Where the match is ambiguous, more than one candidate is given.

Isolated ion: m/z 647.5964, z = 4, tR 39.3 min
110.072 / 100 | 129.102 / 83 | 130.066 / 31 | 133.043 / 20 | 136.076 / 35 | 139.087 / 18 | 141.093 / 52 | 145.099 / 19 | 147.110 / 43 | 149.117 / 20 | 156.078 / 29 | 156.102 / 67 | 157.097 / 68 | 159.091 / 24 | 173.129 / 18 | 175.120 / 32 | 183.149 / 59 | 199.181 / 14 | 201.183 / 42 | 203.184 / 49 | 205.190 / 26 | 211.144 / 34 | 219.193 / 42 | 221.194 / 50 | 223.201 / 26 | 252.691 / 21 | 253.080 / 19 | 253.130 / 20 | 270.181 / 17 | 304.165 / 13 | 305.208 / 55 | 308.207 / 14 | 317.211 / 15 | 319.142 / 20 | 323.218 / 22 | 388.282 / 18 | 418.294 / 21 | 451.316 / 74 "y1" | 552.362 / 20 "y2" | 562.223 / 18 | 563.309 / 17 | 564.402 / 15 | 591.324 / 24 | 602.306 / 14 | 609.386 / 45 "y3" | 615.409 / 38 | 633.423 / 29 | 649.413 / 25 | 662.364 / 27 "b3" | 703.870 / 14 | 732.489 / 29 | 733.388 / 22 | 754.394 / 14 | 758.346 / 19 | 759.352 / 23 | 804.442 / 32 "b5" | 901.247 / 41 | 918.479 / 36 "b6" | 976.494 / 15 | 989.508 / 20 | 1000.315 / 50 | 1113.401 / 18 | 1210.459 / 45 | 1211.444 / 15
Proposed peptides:
1. (itraq8)-EEVAANPSSGGTFAVSGLGTK(itraq8) (90%)
Molecular formula: C98[13C]14H183N29[15N]2O38; Observed mass: 2586.356 Da; Order not fixed by the main ion series: E1-V3, P7-L18

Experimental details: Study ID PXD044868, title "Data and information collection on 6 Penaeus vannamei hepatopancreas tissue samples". The sample derives from Penaeus vannamei. Sample details: material: hepatopancreas; treatment: white spot syndrome virus infection; time: 12 h post infection. enzyme=trypsin. Measured on Q Exactive HF.